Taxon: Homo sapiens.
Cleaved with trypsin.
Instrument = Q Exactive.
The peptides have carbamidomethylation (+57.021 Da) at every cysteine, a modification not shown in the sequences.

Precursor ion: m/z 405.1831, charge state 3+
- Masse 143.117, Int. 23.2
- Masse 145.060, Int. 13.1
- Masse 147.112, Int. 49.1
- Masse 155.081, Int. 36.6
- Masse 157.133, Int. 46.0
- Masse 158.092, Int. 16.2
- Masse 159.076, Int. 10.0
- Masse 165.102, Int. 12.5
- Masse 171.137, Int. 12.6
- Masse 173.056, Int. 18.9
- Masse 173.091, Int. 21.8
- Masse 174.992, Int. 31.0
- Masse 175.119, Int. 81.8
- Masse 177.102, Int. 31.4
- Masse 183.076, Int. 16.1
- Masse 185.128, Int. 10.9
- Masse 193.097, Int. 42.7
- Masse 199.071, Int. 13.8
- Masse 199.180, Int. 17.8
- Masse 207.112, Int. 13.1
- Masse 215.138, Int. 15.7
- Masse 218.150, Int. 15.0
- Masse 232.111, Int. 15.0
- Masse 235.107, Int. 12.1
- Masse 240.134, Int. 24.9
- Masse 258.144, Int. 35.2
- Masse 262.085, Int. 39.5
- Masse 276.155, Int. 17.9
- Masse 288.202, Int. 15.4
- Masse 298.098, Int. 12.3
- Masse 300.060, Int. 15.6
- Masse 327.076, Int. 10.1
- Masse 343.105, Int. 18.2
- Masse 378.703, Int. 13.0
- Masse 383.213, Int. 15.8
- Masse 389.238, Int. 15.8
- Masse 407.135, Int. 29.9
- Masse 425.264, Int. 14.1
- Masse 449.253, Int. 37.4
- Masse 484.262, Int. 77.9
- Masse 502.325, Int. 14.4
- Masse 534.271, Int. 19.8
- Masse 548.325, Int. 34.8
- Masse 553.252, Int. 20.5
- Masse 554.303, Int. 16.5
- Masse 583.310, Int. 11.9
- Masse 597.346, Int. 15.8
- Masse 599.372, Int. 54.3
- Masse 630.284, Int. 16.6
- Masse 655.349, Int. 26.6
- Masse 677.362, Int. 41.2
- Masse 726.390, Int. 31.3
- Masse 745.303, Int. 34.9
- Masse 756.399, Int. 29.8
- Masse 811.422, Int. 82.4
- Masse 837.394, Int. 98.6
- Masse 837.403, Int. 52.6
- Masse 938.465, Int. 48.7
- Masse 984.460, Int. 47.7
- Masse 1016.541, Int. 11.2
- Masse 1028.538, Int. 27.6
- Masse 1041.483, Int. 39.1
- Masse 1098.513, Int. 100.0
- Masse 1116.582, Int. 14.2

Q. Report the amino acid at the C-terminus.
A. It is lysine (K).

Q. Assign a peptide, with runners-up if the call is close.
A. DGGFCEVCK(+14.02)K
Estimated probability: 85%

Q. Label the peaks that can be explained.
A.
a2: 145.060
y1: 147.112
b2: 173.056
y3: 449.253
y4: 548.325
y5: 677.362
y6: 837.394
y7: 984.460
y8: 1041.483
y9: 1098.513